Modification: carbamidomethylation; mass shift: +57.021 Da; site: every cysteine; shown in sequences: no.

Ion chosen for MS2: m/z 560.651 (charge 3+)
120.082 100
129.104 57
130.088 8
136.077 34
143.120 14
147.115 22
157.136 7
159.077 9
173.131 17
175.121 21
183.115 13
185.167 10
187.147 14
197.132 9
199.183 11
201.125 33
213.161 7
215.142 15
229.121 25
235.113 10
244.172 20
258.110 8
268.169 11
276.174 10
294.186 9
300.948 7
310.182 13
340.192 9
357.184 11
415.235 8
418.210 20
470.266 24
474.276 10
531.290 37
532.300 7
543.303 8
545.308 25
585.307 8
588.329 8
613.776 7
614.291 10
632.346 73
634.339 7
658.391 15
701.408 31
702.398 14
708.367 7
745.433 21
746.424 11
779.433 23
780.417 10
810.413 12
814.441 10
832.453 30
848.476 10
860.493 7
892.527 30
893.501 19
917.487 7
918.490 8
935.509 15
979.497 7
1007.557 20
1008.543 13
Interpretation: TGFKPGLFSLTLNER - confident
Elemental formula: C77H122N20O22 | Monoisotopic mass: 1678.9043 Da | Protein: Acid ceramidase (ASAH1, Q13510) | Protein positions: 212-226 | Taxon: Homo sapiens | Residues whose order the peaks leave open: T1-G2, F3-G6, T11-L12, N13-E14
Assigned peaks: imm(F) at 120.082, b2 at 159.077, y1 at 175.121, internal-PGL at 268.169, y3 at 418.210, b6 at 588.329, y5 at 632.346, b7 at 701.408, y6 at 745.433, y7-H2O at 814.441, y7 at 832.453, b8 at 848.476, b9-H2O at 917.487, b9-NH3 at 918.490, b9 at 935.509

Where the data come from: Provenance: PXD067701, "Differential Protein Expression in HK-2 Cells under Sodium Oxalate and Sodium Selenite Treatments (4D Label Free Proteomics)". Sample source (organism): Homo sapiens. Proteins were subjected to digestion with trypsin. Acquired on Q Exactive with HCD.